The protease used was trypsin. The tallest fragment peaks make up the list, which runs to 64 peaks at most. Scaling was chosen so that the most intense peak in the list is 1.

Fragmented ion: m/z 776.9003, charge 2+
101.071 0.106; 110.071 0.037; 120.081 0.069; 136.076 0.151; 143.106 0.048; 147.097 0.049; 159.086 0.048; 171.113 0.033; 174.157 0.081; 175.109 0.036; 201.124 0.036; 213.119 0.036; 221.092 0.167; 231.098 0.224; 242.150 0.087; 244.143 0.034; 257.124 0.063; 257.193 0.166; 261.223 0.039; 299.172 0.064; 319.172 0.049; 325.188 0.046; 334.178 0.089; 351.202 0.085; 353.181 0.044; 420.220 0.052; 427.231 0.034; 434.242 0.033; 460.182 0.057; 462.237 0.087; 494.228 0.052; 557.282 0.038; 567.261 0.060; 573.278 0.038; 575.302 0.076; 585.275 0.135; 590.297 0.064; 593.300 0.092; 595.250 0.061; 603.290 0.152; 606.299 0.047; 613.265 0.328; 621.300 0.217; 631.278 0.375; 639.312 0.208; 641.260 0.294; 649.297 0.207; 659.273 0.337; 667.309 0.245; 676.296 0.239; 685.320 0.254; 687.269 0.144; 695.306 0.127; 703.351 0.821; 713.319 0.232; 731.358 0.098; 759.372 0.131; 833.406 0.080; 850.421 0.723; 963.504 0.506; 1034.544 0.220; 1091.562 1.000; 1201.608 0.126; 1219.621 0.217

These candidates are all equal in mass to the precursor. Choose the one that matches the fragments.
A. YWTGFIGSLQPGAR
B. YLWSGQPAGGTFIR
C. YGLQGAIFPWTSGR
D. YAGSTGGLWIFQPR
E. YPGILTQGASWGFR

C, YGLQGAIFPWTSGR. b and y ions with a match: 0 for A, 0 for B, 13 for C, 0 for D and 0 for E.

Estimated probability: 0.99
Peak annotations:
101.071,imm(Q)
120.081,imm(F)
136.076,imm(Y)
171.113,internal GL
221.092,b2
242.150,internal LQ
257.124,internal QGA
299.172,internal GLQ
319.172,y3
334.178,b3
420.220,y4
434.242,a4
462.237,b4
590.297,b6
606.299,y5
703.351,y6
850.421,y7
963.504,y8
1034.544,y9
1091.562,y10
1201.608,y11-H2O
1219.621,y11